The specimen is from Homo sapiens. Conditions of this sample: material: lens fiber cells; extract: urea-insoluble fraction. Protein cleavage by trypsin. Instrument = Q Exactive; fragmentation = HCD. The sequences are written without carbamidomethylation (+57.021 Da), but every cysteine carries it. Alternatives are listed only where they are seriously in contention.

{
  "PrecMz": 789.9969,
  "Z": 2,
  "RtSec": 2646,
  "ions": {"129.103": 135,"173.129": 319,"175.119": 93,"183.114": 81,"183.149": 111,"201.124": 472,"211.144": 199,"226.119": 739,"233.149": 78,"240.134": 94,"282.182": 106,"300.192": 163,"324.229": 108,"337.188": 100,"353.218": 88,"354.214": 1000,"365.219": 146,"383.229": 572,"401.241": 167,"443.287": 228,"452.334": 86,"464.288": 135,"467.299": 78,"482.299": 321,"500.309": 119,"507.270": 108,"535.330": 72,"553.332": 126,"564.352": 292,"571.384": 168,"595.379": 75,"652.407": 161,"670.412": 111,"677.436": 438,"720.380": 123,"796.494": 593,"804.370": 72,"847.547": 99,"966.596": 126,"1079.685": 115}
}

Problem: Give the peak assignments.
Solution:
- a2, 173.129
- b2-H2O, 183.114
- int. IP-CO, 183.149
- b2, 201.124
- int. IP, 211.144
- int. PQ, 226.119
- y2, 233.149
- b3-H2O, 282.182
- b3, 300.192
- int. PII, 324.229
- int. PQK, 354.214
- b4-H2O, 383.229
- b4, 401.241
- y4, 443.287
- int. IPQK, 467.299
- b5-H2O, 482.299
- b5, 500.309
- int. PQKPI, 564.352
- y5, 571.384
- b6-H2O, 595.379
- b7-H2O, 652.407
- b7, 670.412
- int. PQKPII, 677.436
- y7, 796.494
- y9, 966.596
- y10, 1079.685

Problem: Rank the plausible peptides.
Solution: SLVTVLGIPQKPIIT
Reliability: 99%

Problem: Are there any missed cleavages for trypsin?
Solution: Count: 0.

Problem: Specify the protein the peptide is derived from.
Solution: Cell adhesion molecule 3 (CADM3, Q8N126), residues 122 to 136.

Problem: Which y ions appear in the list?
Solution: y2, y4, y5, y7, y9 and y10.